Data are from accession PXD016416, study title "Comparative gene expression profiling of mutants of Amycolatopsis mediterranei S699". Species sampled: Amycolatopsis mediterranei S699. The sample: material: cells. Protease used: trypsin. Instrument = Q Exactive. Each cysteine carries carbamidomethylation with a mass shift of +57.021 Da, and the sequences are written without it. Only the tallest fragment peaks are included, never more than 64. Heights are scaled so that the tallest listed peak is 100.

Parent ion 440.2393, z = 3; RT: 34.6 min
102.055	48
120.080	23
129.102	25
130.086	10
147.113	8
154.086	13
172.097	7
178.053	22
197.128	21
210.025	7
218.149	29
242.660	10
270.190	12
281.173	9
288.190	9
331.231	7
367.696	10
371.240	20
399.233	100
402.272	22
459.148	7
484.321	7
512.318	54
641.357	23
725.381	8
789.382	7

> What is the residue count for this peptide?
11 residues.

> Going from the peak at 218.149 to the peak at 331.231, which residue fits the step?
The gap equals 113.082 and corresponds to leucine or isoleucine (L/I), which has a residue mass of 113.084.

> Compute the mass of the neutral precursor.
1317.696 Da, obtained as 3 × (m/z − 1.00728).

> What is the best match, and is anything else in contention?
RLEIEEM[Oxidation]ALAK - almost certain

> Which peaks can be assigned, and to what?
102.055 E immonium; 129.102 y1-H2O; 130.086 y1-NH3; 147.113 y1; 218.149 y2; 270.190 b2; 331.231 y3; 371.240 a3; 399.233 b3; 402.272 y4; 484.321 a4; 512.318 b4; 641.357 b5; 789.382 y7-H2O

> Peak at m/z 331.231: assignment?
Ion y3 is the peak at m/z 331.231: the last 3 residues (LAK), charge 1+.

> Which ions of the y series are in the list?
y1, y2, y3 and y4.

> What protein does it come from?
Chaperone protein ClpB (clpB, A0A9R0P8C6), residues 424 to 434.

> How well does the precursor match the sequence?
By calculation the m/z is 440.2394, which means an error of -0.1 ppm.